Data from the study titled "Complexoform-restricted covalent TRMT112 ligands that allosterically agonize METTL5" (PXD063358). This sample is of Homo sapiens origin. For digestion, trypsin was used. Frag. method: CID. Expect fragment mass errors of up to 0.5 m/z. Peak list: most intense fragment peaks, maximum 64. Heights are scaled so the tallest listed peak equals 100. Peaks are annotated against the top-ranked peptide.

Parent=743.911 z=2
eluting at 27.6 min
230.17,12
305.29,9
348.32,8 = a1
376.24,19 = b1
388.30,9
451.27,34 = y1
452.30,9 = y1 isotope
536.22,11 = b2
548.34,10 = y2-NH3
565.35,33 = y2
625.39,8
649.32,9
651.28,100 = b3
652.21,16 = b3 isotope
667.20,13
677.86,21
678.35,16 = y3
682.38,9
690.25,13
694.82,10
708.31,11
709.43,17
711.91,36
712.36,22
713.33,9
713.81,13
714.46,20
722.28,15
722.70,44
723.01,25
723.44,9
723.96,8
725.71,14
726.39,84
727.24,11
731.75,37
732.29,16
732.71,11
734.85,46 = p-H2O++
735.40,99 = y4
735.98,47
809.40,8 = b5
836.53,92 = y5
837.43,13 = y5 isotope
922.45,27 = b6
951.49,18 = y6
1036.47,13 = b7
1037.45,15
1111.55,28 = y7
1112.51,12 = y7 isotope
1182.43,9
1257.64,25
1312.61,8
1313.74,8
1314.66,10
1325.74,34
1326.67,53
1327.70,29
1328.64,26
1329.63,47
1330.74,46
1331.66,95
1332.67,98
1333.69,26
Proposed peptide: (tmtpro)-AC(cam)DTGLNK(tmtpro)
Confidence in the match: almost certain
Elemental formula: C50[13C]14H109N13[15N]4O20S
Explained intensity: 36%
Bonds covered: 7 of 7
Source protein: Ankyrin repeat and SOCS box protein 3 (ASB3, Q9Y575)
Precursor neutral mass: 1485.807 Da
Stretches of unproven order: none